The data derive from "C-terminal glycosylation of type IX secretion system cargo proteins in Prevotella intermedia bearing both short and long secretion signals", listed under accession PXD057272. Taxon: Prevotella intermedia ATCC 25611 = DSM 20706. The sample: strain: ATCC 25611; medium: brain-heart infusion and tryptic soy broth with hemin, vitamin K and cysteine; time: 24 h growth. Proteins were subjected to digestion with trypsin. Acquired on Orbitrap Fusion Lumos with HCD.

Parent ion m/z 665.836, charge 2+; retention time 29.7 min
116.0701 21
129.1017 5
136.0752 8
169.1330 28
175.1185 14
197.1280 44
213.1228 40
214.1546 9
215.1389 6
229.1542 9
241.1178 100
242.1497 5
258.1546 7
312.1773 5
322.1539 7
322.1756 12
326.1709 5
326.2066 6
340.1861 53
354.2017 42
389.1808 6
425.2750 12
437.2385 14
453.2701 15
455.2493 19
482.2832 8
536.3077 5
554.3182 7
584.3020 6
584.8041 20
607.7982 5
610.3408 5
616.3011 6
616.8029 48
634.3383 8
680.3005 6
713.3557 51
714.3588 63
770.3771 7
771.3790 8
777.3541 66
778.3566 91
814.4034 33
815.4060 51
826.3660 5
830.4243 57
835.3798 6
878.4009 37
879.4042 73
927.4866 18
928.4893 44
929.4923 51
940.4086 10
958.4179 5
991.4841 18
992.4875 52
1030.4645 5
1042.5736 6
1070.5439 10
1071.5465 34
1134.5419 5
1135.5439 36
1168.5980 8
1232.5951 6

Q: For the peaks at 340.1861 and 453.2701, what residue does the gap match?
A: Measured gap 113.0840 versus residue mass 113.0841: a match to leucine or isoleucine (L/I).

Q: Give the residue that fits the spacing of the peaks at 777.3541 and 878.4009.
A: The two peaks differ by 101.0468; this matches threonine (T), residue mass 101.0477.

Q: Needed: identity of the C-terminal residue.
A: R, that is, arginine.

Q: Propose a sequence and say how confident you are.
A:
1) VPE(+14.02)ITPTQEM(+15.99)R [high, 90%]

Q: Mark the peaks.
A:
169.1330: a2
175.1185: y1
197.1280: b2
258.1546: y2-CH4SO
322.1539: y2
322.1756: b3-H2O
340.1861: b3
354.2017: int. PE(+14.02)I
389.1808: y6++
425.2750: a4
453.2701: b4
455.2493: int. PE(+14.02)IT
536.3077: b5-H2O
554.3182: b5
584.3020: y10-CH4SO++
616.3011: y10++
680.3005: y5
713.3557: y6-CH4SO
777.3541: y6
814.4034: y7-CH4SO
878.4009: y7
927.4866: y8-CH4SO
991.4841: y8
992.4875: b9-NH3
1070.5439: y9-CH4SO
1134.5419: y9

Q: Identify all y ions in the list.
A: y1, y2, y5, y6, y7, y8, y9 and y10.

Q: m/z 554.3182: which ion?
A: mz=554.3182; ion=b5; description=the first 5 residues (VPEIT), charge 1+

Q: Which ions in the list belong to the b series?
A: b2, b3, b4 and b5.

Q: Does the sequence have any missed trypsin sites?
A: Zero missed sites.